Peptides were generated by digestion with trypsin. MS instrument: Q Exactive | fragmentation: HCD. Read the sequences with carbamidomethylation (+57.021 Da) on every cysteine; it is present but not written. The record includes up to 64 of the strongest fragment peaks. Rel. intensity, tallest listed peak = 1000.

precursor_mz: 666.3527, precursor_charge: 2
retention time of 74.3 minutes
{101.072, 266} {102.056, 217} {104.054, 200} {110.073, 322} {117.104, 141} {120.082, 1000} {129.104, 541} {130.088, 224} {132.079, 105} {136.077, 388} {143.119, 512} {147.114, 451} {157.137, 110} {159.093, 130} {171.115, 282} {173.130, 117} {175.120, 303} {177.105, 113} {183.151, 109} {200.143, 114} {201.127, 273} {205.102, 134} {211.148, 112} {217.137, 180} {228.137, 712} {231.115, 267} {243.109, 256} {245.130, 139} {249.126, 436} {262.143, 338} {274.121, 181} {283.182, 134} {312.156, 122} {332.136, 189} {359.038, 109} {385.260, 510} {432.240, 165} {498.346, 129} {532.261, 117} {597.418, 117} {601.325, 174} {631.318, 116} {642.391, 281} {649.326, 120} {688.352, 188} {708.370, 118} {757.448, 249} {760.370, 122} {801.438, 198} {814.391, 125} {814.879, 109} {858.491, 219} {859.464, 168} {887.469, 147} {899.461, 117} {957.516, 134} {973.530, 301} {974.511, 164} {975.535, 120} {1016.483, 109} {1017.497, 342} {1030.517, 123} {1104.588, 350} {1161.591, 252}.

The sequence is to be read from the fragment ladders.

At charge 2+, a precursor m/z of 666.3527 gives a neutral mass of 1330.691 Da.

y ladder as read from the C-terminus, with water plus a proton (19.018) as the base:
y1 175.120: +156.102 = R
y3 385.260: +210.140 = maybe L/I + P; order not shown
y4 498.346: +113.086 = L/I
y5 597.418: +99.072 = V
y6 757.448: +160.030 = C(+57.02)
y7 858.491: +101.043 = T
y8 973.530: +115.039 = D
y10 1161.591: +188.061 = maybe G + M, or S + T; order not shown
From the end of the y ladder to the whole peptide (MH+): 170.11 = maybe A + V, or G + L/I; order not shown

In the b series, reading runs from the N-terminus and begins at a proton (1.007):
b2 171.115: +170.108 = maybe A + V, or G + L/I; order not shown
b3 228.137: +57.022 = G

From b 228.137, y 973.530 and the neutral mass: 131.04 = M

These steps get as far as (170.108 Da)GMDTCVL(210.140 Da)R, leaving the gaps open. Mass does not tell L from I, so L stands for either.

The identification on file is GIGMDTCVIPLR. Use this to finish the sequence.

GI weighs 170.106, for the gap of 170.108.
PL weighs 210.137, for the gap of 210.140.
Whole peptide: calculated 1330.674 Da, measured 1330.691.

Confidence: firm, 99%
Fragment annotation: 104.054 immonium M, 143.119 a2, 171.115 b2, 175.120 y1, 200.143 a3, 228.137 b3, 385.260 y3, 498.346 y4, 597.418 y5, 757.448 y6, 858.491 y7, 973.530 y8, 1161.591 y10